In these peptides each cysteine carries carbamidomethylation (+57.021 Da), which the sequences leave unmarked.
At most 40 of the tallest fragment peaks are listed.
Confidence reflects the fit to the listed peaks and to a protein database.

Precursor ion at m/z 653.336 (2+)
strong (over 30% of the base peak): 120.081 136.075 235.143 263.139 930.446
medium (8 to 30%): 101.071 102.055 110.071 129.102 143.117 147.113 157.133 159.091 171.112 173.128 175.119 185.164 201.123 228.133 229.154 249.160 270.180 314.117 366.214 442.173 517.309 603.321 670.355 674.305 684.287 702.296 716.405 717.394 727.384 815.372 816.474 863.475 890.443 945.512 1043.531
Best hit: VYIGSFWSHPL
Probability correct: 65%
Ion assignments:
229.154	y2
366.214	y3
930.446	y8
1043.531	y9
263.139	b2
235.143	a2
143.117	internal-IG-28
171.112	internal-IG
110.071	imm. H
120.081	imm. F
136.075	imm. Y
159.091	imm. W

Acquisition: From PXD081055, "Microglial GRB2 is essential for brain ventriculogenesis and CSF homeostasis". Species: Mus musculus. Recorded for this sample: material: whole brain; genotype: microglia-specific Grb2 knockout (Cx3cr1-Cre Grb2 fl/fl); health: hydrocephalus. Digestion protease: trypsin. Data were collected with HCD fragmentation on Q Exactive Plus.